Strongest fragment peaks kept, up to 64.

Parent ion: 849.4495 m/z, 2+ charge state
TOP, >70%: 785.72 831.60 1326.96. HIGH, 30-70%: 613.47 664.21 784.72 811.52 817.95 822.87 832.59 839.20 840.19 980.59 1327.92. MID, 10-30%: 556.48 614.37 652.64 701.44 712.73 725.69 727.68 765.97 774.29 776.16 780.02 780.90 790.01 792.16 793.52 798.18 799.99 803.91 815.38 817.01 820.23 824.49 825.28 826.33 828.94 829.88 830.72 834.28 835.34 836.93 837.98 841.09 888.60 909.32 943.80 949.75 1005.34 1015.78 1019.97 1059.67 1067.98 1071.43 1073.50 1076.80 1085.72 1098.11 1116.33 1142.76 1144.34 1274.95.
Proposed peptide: SGVQPGLTM[Oxidation]VVGPPGTGK
Chance of being right: 90%
Modifications: oxidation on M9 | Molecular formula: C73H124N20O24S | Bonds covered: 5 of 17 | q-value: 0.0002 | Neutral mass: 1696.884 Da | Residues the ladder does not order: S1-Q4, P5-L7, T8-M9, P13-K18
Labelled peaks: y6 556.48; y7 613.47; y9 811.52; y11 1059.67; y14 1326.96; y14²⁺ 664.21; b11 1085.72; b12 1142.76; y8 or a8 712.73; y14 13C 1327.92

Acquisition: Sample: Selaginella moellendorffii. The sample: run type: fraction series; material: green tissue; extract: native protein extract, size exclusion chromatography; fraction: SEC fraction 12. Enzyme: trypsin. Spectra were acquired on Orbitrap Fusion Lumos. MS2 resolution: low (0.5 m/z tolerance).